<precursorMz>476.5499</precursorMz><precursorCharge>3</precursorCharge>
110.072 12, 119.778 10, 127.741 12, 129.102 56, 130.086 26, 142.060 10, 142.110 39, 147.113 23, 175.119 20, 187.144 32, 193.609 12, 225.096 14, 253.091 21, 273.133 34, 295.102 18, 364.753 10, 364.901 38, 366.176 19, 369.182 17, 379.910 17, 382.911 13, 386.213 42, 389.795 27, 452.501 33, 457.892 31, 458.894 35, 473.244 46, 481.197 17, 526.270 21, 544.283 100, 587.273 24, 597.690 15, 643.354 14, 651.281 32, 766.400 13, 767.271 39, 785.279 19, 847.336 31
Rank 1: DHLDC(cam)GSVASPNR 0.99
PTMs: carbamidomethylation on C5; Molecular formula: C56H90N20O22S; Theoretical neutral mass: 1426.6259 Da; Precursor mass error: +1.4 ppm; Intensity explained: 42%; Cleavages seen: 8 of 12; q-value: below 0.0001; Protein: Urocanate hydratase (hutU, A0ABM5M2R1); Taxon: Bacillus atrophaeus; Observed mass: 1426.628 Da; Order not shown by the fragments: D1-H2, C5-S7, P11-N12
Peak assignments: {"110.072": "imm H", "175.119": "y1", "193.609": "y3^2+", "225.096": "a2", "253.091": "b2", "366.176": "b3", "369.182": "y3-NH3", "386.213": "y3", "473.244": "y4", "481.197": "b4", "526.270": "y5-H2O", "544.283": "y5", "643.354": "y6", "767.271": "b7-H2O", "785.279": "b7"}

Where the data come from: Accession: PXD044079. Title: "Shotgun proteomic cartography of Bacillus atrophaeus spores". The origin of the sample is Bacillus atrophaeus ATCC 9372. Conditions of this sample: strain: ATCC 9372; material: spores; extract: SDS-PAGE single band, trypsin digest. The digest was prepared with trypsin. Measurements were performed with Q Exactive HF as the instrument.